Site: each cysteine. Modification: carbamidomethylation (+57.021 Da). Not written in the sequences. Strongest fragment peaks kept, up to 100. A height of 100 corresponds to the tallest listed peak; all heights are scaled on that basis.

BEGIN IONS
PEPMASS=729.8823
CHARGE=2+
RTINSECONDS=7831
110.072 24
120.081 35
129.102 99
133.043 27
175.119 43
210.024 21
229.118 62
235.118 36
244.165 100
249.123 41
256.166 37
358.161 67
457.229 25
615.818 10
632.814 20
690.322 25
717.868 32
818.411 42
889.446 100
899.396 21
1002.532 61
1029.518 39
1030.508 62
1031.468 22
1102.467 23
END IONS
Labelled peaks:
| m/z | ion |
|---|---|
| 175.119 | y1 +R |
| 690.322 | y5 |
| 818.411 | y6 +K |
| 889.446 | y7 +A |
| 1002.532 | y8 +L |
| 615.818 | y10^2 +EV |
| 229.118 | b2 +LD |
| 358.161 | b3 +E |
| 457.229 | b4 +V |
Candidate sequences:
#1 LDEVLAKEWAER (99%)
Chemical formula: C65H103N17O21
Calculated mass: 1457.7514 Da
Mass error: -1.0 ppm
Bonds covered: 7 of 11
From protein: Endolytic murein transglycosylase (yceG, Q88LL2)
Protein's organism: Pseudomonas putida
Observed mass: 1457.750 Da
Residues the ladder does not order: L1-D2, E8-E11

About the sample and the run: The sample derives from Pseudomonas putida KT2440. Experimental condition: strain: PaW85 (KT2440 isogenic); material: whole cells; genotype: wild type; medium: M9 glucose + casamino acids; time: mid-log phase. Digestion of the proteins employed trypsin. Mass spectrometer: LTQ Orbitrap XL.